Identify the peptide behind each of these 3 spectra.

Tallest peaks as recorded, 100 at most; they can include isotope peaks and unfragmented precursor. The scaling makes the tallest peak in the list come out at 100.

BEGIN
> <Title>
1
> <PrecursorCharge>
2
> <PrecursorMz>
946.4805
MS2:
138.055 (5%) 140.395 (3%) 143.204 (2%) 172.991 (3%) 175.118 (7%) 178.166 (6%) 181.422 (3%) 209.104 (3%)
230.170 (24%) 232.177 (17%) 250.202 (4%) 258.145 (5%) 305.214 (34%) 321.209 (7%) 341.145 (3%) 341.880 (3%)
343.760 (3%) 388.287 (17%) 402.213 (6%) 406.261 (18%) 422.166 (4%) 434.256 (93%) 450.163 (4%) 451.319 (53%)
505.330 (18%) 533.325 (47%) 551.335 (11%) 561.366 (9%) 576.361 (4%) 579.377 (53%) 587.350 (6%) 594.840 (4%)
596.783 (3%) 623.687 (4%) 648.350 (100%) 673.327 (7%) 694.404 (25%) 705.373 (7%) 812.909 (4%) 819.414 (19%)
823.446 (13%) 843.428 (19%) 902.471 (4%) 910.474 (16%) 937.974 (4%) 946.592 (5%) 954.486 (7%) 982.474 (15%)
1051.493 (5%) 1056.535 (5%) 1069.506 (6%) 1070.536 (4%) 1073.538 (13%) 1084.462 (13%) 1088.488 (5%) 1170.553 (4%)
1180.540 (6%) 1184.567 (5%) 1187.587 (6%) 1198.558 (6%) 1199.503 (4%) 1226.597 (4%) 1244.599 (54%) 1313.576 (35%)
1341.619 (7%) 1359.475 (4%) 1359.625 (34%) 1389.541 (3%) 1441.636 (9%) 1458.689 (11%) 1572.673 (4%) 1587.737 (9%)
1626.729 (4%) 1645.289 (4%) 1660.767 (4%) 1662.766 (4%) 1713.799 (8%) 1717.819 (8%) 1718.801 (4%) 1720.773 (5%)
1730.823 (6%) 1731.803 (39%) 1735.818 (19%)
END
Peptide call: (+304.21)-EVDGNYSEDQK(+304.21)
Estimated probability: 99%
Mods: a TMTpro tag on the N-terminus and a TMTpro tag on K11; Matched intensity: 68%; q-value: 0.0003
Peak assignments:
ion	m/z
y1+	451.319
y2+	579.377
y3+	694.404
y4+	823.446
y5+	910.474
y6+	1073.538
y7+	1187.587
y8+	1244.599
y9+	1359.625
y10+	1458.689
b1+	434.256
b2+	533.325
b3+	648.350
b4+	705.373
b5+	819.414
b6+	982.474
b7+	1069.506
b8+	1198.558
b9+	1313.576
b10+	1441.636
y2-H2O+	561.366
y7-NH3+	1170.553
y8-H2O+	1226.597
y9-H2O+	1341.619
b7-H2O+	1051.493
b8-H2O+	1180.540
a1+	406.261
a2+	505.330
a6+	954.486
precursor-NH3++	937.974
internal GNYS	422.166
internal DGNY	450.163
tag ion	305.214

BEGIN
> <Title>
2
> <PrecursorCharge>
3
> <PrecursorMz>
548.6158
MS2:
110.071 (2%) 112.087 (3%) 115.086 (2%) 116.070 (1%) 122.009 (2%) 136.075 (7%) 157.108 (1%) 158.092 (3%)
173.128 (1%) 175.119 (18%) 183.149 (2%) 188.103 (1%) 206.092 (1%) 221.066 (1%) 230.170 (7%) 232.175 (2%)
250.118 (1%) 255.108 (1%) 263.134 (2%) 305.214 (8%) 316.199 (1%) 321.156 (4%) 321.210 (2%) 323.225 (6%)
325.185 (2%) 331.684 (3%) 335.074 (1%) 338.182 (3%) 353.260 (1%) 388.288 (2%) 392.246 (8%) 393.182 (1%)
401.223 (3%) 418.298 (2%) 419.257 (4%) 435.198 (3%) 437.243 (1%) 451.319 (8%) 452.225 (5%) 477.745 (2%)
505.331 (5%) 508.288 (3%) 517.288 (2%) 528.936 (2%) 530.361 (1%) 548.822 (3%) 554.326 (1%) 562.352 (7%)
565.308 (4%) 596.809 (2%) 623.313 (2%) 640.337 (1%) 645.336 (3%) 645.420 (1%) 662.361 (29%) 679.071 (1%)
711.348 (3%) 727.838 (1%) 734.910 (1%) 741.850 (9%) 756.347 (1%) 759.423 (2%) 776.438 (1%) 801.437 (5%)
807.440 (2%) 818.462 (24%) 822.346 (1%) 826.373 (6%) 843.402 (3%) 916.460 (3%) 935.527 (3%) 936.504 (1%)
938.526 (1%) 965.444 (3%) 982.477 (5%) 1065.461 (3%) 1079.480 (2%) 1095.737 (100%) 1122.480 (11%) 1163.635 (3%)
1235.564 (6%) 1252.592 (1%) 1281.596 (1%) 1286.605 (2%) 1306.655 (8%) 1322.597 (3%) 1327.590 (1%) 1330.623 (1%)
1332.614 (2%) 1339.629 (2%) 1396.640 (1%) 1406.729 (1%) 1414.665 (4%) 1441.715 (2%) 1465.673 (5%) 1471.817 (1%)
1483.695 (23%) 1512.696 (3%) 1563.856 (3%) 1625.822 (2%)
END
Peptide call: [+304.2071]-SIGC[+45.9877]DRPINYR
Estimated probability: 90%
Peak assignments:
ion	m/z
y1+	175.119
y2+	338.182
y3+	452.225
y4+	565.308
y5+	662.361
y5++	331.684
y6+	818.462
y10+	1252.592
b1+	392.246
b2+	505.331
b3+	562.352
b4+	711.348
b5+	826.373
b6+	982.477
b8++	596.809
b9+	1306.655
y1-H2O+	157.108
y1-NH3+	158.092
y2-NH3+	321.156
y3-NH3+	435.198
y5-NH3+	645.336
y6-NH3+	801.437
y6-NH3++	401.223
y7-NH3+	916.460
y8-NH3+	1065.461
y9-NH3+	1122.480
y10-NH3+	1235.564
b6-NH3+	965.444
internal PIN	325.185
R-NH3 immonium	112.087
Y immonium	136.075
tag ion	305.214

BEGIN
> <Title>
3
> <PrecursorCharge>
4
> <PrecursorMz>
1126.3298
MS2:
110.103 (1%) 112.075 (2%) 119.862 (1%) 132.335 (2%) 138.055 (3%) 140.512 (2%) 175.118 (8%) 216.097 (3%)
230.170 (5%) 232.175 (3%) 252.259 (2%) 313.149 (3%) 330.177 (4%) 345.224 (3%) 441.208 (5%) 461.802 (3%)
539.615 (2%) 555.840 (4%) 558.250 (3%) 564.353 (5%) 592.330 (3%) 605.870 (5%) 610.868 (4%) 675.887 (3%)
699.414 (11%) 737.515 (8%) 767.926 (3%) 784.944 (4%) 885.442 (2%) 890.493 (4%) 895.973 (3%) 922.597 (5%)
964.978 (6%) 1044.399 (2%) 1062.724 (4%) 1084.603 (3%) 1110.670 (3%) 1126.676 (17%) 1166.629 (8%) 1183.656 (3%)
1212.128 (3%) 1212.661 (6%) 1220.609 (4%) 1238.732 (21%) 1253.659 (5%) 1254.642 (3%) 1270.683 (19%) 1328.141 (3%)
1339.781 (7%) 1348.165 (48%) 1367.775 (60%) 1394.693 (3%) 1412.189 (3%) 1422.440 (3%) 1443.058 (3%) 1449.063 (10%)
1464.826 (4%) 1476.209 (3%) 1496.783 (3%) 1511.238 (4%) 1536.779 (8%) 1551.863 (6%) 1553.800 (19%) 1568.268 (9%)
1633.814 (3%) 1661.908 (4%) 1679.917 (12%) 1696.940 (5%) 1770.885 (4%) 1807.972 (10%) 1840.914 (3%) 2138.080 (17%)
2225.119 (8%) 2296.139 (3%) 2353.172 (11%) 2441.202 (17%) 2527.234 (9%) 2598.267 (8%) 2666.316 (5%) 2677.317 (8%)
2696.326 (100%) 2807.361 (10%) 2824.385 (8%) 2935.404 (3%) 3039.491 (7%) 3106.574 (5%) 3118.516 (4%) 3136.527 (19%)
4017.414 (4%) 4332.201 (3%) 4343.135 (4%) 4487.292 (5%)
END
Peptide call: (+304.21)-K(+304.21)ANSTQEPSQQPASSGASPLSASEGPESPGSSRPSVAGLR
Estimated probability: 99%
Mods: a TMTpro tag on the N-terminus and a TMTpro tag on K1; Matched intensity: 55%; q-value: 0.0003
Peak assignments:
ion	m/z
y1+	175.118
y3+	345.224
y7+	699.414
y12+	1183.656
y12++	592.330
y13+	1270.683
y15+	1496.783
y16+	1553.800
y18++	885.442
y19+	1840.914
y22+	2138.080
y23+	2225.119
y24+	2296.139
y25+	2353.172
y26++	1220.609
y27+	2527.234
y28+	2598.267
y29++	1348.165
y30++	1412.189
y33++	1568.268
b1+	737.515
b3+	922.597
b3++	461.802
b5+	1110.670
b5++	555.840
b6+	1238.732
b7+	1367.775
b8+	1464.826
b9+	1551.863
b10+	1679.917
b11+	1807.972
y12-NH3+	1166.629
y13-NH3+	1253.659
y16-NH3+	1536.779
y29-H2O+	2677.317
y32-NH3++	1511.238
y33-NH3+	3118.516
b6-H2O++	610.868
b9-NH3++	767.926
b10-H2O+	1661.908
b11-NH3++	895.973
a7+	1339.781
internal SQ	216.097
internal PSQ	313.149
internal PSQQ	441.208

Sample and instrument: Taxonomy: Mus musculus. enzyme=trypsin. The mass spectrometer was Orbitrap Fusion Lumos.